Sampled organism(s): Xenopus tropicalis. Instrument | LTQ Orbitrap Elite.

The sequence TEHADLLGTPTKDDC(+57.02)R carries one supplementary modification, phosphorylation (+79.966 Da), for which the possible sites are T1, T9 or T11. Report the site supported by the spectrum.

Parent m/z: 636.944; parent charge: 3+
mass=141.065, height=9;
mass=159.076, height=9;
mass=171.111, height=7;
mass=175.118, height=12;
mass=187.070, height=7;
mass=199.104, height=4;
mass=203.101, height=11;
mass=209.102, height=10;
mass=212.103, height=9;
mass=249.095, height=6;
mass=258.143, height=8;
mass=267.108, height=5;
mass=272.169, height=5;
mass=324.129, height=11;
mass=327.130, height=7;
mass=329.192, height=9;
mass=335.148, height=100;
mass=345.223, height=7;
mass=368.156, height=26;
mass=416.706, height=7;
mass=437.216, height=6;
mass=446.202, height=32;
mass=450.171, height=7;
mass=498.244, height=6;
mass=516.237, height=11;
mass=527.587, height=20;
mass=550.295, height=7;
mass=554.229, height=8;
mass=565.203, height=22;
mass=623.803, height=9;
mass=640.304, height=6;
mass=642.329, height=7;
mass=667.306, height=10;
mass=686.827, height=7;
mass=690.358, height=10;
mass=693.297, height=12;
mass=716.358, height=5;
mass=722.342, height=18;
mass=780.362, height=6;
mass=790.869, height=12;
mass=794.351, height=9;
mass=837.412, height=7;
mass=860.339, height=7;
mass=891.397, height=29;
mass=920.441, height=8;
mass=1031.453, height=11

A modification at T9 accounts for y7(2+) at 446.202, y6 at 794.351 and y7 at 891.397, whereas one at T11 does not. ion(s): b3 at 368.156, b5 at 554.229 and b6 at 667.306 | fits: T9 | does not fit: T1. The position is T9, as in TEHADLLGT(+79.97)PTKDDC(+57.02)R.

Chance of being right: 99%
Fragment annotation: internal-AD-28 at 159.076 | internal-LG at 171.111 | y1 at 175.118 | internal-AD at 187.070 | internal-PT at 199.104 | a2 at 203.101 | internal-HA at 209.102 | internal-EH-18 at 249.095 | internal-EH at 267.108 | internal-HAD at 324.129 | y2 at 335.148 | b3 at 368.156 | internal-HADL at 437.216 | y7(2+) at 446.202 | y3 at 450.171 | y9-98(2+) at 516.237 | b5 at 554.229 | y4 at 565.203 | b6 at 667.306 | y12-98(2+) at 686.827 | y5 at 693.297 | y13-98(2+) at 722.342 | y14-98(2+) at 790.869 | y6 at 794.351 | b8 at 837.412 | y7 at 891.397 | b9-98 at 920.441 | y9-98 at 1031.453